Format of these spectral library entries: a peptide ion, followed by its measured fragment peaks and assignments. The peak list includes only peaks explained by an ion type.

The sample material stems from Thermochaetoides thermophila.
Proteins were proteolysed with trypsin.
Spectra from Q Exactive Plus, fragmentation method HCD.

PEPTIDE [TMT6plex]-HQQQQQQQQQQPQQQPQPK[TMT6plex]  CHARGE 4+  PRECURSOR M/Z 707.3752
198.124 7 QP-CO internal
226.119 31 QP internal
230.170 5 tag ion
237.168 4 y2^2
257.124 17 QQ internal
312.177 2 b3^2
349.724 6 y4^2
354.177 16 QQP internal
367.229 6 b1
376.206 4 b4^2
376.276 8 y1
385.183 8 QQQ internal
440.235 8 b5^2
473.329 100 y2
482.236 12 QQQP internal
495.289 7 b2
495.752 2 b6-NH3^2
504.265 9 b6^2
513.242 3 QQQQ internal
559.782 3 b7-NH3^2
568.294 11 b7^2
583.377 2 y3-H2O
584.361 5 y3-NH3
590.338 1 y8^2
595.353 2 a3
601.387 3 y3
623.348 9 b3
623.811 4 b8-NH3^2
632.324 12 b8^2
687.839 5 b9-NH3^2
696.353 14 b9^2
698.441 56 y4
723.411 2 a4
751.407 11 b4
751.869 5 b10-NH3^2
760.384 10 b10^2
809.476 5 y5-NH3
815.899 6 b11-NH3^2
824.412 11 b11^2
826.500 2 y5
851.468 2 a5
879.465 13 b5
937.531 2 y6-NH3
954.561 2 y6
979.529 2 a6
1007.524 13 b6
1107.590 2 a7
1118.554 1 b7-NH3
1135.582 12 b7
1179.673 2 y8
1263.641 7 b8
1391.696 3 b9
1519.753 2 b10
1647.822 2 b11
Conf.: 99%

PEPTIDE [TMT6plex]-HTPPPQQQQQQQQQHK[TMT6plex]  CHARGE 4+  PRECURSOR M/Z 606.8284
101.071 6 imm(Q)
110.071 15 imm(H)
225.637 10 b2-H2O^2
230.170 43 tag ion
234.642 7 b2^2
257.171 13 y2^2
274.164 10 b3-H2O^2
283.169 11 b3^2
323.171 12 PPQ internal
331.695 19 b4^2
367.229 36 b1
376.276 64 y1
385.183 10 QQQ internal
420.224 13 PPPQ internal
440.281 8 a2
444.253 11 b6^2
450.267 33 b2-H2O
468.277 100 b2
504.779 13 y6-NH3^2
513.242 6 QQQQ internal
513.333 50 y2
547.321 6 b3-H2O
548.285 7 PPPQQ internal
568.807 16 y7-NH3^2
620.659 7 y13^3
624.373 8 y3-NH3
632.837 28 y8-NH3^2
641.345 8 y8^2
641.396 22 y3
696.865 28 y9-NH3^2
760.896 27 y10-NH3^2
769.453 15 y4
824.925 16 y11-NH3^2
873.454 14 y12-NH3^2
880.490 7 y5-NH3
881.958 24 y12^2
887.497 14 b6
897.515 15 y5
930.490 12 y13^2
1008.551 6 y6-NH3
1025.571 14 y6
Conf.: 99%